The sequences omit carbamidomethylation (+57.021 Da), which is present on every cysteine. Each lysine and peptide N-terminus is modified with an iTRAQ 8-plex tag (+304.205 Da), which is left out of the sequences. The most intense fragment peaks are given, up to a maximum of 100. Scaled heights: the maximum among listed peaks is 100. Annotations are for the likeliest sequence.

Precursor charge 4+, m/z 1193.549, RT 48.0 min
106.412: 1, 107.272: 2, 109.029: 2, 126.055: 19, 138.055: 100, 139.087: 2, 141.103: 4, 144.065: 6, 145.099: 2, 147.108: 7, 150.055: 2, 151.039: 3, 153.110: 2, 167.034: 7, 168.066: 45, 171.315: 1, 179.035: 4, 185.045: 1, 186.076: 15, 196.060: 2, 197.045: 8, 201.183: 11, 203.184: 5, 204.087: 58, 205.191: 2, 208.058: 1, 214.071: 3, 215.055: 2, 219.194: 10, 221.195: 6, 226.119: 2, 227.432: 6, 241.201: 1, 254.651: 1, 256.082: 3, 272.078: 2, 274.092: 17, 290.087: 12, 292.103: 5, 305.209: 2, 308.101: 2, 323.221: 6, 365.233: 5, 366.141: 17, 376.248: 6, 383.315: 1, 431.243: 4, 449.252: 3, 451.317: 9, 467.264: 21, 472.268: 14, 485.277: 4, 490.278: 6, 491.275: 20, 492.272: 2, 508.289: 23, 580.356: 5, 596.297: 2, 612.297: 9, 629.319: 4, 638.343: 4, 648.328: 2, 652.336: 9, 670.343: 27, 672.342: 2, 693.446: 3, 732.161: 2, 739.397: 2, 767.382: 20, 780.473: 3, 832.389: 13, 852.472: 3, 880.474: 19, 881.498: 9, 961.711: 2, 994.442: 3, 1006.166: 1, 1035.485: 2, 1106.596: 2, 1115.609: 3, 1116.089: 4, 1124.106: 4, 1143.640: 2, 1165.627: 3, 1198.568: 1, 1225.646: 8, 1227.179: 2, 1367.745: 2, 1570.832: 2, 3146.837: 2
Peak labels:
y1	451.32
y2	580.36
y3	693.45
y4	780.47
y9	1367.75
b1	376.25
b2	491.28
b3	638.34
b4	767.38
b5	880.47
a5	852.47
oxonium HexNAc fragment	138.06
oxonium HexNAc fragment	144.07
oxonium HexNAc-2H2O	168.07
oxonium HexNAc-H2O	186.08
oxonium HexNAc	204.09
oxonium HexHexNAc	366.14
Y0^2+	1124.11
Y1^2+	1225.65
internal PQ	226.12
tag ion	305.21
Candidate sequences:
* ADFELPQNFTSLEK, glycosylated (about 2524 Da of glycan, composition uncertain) (0.90)
Measured neutral mass: 4770.167 Da

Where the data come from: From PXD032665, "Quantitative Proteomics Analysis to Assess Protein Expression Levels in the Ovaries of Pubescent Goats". organism=Capra hircus. Sample details: strain: Anhui white goat; material: ovary; itraq mix: prepubertal and pubertal ovaries. For digestion, trypsin was used. MS instrument: Q Exactive HF.